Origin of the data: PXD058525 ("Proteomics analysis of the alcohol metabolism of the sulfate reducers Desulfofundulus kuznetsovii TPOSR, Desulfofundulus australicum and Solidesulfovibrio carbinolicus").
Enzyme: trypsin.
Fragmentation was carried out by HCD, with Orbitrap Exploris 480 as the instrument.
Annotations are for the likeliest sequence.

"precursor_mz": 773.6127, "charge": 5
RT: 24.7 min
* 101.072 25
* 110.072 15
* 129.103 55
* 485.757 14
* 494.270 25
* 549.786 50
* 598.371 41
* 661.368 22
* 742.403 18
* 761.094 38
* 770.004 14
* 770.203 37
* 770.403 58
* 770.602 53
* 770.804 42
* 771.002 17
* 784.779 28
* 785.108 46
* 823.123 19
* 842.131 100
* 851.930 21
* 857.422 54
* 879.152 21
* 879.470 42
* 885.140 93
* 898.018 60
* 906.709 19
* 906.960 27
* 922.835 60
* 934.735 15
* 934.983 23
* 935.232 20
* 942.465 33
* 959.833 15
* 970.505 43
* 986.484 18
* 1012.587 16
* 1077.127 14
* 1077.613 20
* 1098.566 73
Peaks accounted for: 598.371 y5; 898.018 y15²⁺; 1012.587 y17²⁺ +TK; 761.094 y20³⁺ +GAE; 784.779 y21³⁺ +A; 823.123 y22³⁺ +D; 842.131 y23³⁺ +G; 885.140 y24³⁺ +E; 922.835 y25³⁺ +I; 857.422 b8; 970.505 b9 +L; 485.757 b9²⁺; 1098.566 b10 +Q; 549.786 b10²⁺; 770.203 precursor-NH3⁵⁺; 101.072 imm(Q); 110.072 imm(H); 770.403 precursor-NH3⁵⁺ 13C; 770.602 precursor-NH3⁵⁺ 13C2; 770.804 precursor-NH3⁵⁺ 13C3; 785.108 y21³⁺ 13C
Possible peptides:
* IASSHVFDLQIEGDAGAETKPALVWKVEHHPTKPR (strong, 90%)
Modified residues: none | Theoretical neutral mass: 3863.0119 Da | Error: +3.9 ppm | Source protein: Large ribosomal subunit protein bL25 (rplY, A0A4P6HIM1) | Residues: 57-91 | Order not shown by the fragments: I1-D8, G16-E18, T19-K20, P21-H30, P31-R35